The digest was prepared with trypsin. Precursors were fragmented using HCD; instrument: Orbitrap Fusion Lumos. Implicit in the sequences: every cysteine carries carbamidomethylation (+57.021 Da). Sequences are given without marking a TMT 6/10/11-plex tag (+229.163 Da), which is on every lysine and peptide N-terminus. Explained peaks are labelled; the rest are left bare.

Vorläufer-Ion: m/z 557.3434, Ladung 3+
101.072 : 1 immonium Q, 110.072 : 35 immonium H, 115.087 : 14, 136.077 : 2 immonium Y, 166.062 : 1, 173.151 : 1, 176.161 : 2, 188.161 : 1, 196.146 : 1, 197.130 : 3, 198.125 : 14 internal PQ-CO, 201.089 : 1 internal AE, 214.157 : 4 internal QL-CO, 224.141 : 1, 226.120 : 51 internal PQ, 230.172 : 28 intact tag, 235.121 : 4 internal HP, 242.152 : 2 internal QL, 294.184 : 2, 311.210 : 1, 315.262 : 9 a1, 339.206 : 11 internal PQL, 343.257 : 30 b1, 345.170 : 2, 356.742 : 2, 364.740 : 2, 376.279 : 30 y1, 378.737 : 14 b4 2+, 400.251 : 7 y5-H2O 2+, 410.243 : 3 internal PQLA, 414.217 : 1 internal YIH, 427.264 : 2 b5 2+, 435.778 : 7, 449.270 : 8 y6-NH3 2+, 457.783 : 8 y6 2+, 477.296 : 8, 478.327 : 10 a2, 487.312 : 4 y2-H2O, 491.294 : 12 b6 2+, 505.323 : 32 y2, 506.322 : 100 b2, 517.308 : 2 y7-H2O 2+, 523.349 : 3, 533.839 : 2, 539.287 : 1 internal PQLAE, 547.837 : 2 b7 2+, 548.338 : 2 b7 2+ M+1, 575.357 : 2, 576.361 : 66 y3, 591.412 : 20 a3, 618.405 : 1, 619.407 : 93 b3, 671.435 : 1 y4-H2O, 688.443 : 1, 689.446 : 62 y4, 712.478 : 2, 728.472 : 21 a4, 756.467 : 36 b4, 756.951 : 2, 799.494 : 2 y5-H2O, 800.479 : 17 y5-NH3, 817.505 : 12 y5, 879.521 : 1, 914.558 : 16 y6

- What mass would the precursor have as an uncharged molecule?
  Using (m/z − 1.00728) × 3, the mass is 1669.008 Da.

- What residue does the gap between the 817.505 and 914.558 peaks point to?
  The residue matching the gap of 97.053 is proline (P), residue mass 97.053.

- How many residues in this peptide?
  10 residues long.

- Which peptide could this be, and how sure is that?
  - LYIHPQLAEK (99%)

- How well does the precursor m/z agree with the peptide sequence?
  Calculated m/z 557.3396 implies an error of +6.9 ppm.

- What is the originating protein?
  Trimethylamine-N-oxide reductase (Cytochrome c) (Dhaf_4918, B8G0H6), residues 583 to 592.

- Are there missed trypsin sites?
  Count: 0.

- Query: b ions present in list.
  b1, b2, b3, b4, b5, b6 and b7.